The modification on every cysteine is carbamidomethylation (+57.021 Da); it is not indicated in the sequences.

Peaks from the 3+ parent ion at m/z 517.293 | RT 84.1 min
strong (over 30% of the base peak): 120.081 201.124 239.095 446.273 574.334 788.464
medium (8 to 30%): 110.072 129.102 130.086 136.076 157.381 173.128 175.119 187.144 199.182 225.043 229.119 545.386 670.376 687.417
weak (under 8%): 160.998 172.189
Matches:
1. DLFSVTVTLQSLAR (confidence 90%)
Modifications: none
Molecular formula: C69H116N18O22
Theoretical neutral mass: 1548.8512 Da
Backbone bonds with an ion: 6 of 13
Assignments:
mz,ion
120.08,F immonium
175.12,y1
201.12,a2
229.12,b2
446.27,y4
574.33,y5
687.42,y6
788.46,y7

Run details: The digestion used trypsin. These are HCD spectra.